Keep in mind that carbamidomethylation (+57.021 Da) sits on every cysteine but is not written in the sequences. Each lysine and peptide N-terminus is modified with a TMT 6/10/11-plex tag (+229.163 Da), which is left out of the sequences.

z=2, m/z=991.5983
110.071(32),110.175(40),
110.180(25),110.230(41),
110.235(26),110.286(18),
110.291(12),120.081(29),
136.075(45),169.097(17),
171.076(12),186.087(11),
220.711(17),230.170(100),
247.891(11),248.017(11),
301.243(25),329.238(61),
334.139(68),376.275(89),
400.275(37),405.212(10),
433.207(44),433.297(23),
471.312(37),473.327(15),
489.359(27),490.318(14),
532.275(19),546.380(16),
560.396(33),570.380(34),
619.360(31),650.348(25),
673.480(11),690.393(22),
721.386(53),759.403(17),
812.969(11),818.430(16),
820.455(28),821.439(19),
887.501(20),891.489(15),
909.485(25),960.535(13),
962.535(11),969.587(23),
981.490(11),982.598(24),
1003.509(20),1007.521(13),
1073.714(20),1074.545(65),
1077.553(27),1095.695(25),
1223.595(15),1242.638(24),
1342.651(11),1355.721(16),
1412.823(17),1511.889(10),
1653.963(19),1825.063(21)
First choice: VAAVTTDSTILLGLK with a sodium ion in place of a proton (+21.982 Da) (unlocalised)
Reliability: 90%
Precursor neutral mass: 1981.182 Da
Matched peaks: 230.17 = tag ion; 301.24 = a1; 329.24 = b1; 376.28 = y1; 400.28 = b2; 471.31 = b3; 489.36 = y2; 546.38 = y3; 570.38 = b4; 909.49 = b7; 982.60 = precursor-18^2+; 1073.71 = y8; 1412.82 = y11; 1511.89 = y12; 1653.96 = y14

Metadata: The sample originates from Oceanidesulfovibrio marinus. Sample details: run type: fraction series; strain: CS1; material: cells. Digestion of the proteins employed trypsin. Fragmentation was carried out by HCD, with Q Exactive Plus as the instrument.